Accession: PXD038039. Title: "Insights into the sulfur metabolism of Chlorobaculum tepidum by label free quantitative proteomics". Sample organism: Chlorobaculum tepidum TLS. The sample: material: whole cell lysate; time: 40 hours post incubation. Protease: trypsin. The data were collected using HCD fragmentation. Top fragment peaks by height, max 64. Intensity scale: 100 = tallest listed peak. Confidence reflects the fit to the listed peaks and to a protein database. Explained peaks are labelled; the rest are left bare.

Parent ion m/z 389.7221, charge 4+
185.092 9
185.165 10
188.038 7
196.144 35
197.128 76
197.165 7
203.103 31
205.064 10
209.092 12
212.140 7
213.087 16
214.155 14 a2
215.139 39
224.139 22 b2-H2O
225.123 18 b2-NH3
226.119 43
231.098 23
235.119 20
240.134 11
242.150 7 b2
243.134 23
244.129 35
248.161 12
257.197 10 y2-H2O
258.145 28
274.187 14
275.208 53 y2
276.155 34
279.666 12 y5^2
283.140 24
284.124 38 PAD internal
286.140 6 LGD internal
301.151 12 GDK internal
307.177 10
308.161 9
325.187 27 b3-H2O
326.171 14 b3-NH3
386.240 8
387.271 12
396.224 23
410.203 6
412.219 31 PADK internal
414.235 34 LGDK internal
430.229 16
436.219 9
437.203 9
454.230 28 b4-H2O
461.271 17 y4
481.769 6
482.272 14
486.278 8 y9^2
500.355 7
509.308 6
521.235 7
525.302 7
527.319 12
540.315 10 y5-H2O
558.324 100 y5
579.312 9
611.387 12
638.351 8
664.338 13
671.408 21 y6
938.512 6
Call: QLTELGDKLPADKK (90%)
Molecular formula: C68H118N18O23; Calculated mass: 1554.8617 Da; Precursor error: -1.6 ppm; Backbone bonds with an ion: 6 of 13; Taxon: Chlorobaculum tepidum; Order taken from the database: Q1-L2, T3-L5, G6-K8, A11-D12